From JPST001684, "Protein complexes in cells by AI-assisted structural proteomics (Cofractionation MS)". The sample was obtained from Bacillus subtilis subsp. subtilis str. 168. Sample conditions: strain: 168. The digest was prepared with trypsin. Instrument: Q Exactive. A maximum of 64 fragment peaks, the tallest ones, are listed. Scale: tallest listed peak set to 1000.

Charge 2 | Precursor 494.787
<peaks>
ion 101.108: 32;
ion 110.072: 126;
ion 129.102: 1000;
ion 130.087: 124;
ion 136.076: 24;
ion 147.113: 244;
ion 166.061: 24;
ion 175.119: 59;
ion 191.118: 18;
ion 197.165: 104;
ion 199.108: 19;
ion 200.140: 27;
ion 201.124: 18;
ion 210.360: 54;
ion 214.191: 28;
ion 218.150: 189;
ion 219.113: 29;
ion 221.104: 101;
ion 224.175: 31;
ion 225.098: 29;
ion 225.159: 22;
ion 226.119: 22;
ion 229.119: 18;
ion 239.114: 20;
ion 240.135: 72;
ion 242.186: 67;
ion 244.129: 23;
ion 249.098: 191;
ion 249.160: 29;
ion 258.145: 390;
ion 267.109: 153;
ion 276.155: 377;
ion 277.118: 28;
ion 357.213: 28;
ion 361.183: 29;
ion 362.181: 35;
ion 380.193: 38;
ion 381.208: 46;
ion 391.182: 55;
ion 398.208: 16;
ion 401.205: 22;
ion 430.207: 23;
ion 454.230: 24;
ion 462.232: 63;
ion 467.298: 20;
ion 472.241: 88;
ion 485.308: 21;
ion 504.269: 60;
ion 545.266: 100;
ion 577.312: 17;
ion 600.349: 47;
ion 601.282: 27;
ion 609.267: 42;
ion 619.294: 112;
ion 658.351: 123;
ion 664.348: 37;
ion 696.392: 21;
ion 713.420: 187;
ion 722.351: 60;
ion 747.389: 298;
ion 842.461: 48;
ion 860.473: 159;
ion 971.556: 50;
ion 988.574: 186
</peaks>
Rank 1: KIKDIDEK
Est. probability: 99%
Modified residues: none; Molecular formula: C43H77N11O15; Explained intensity: 64%; Bond coverage: 7 of 7; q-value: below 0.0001; From protein: 2,3,4,5-tetrahydropyridine-2,6-dicarboxylate N-acetyltransferase (dapH, O34981); Organism: Bacillus subtilis; Observed mass: 987.559 Da
Peaks accounted for:
ion	m/z
a1	101.108
y1-H2O	129.102
y1-NH3	130.087
y1	147.113
int(DI-CO)	201.124
a2	214.191
b2-H2O	224.175
b2-NH3	225.159
int(DI)	229.119
b2	242.186
int(KD)	244.129
y2-H2O	258.145
y2	276.155
b6++	357.213
y3	391.182
b4-H2O	467.298
int(KDID)	472.241
b4	485.308
y4	504.269
y5-H2O	601.282
y5	619.294
b6-NH3	696.392
b6	713.420
y6	747.389
b7	842.461
y7	860.473
precursor	988.574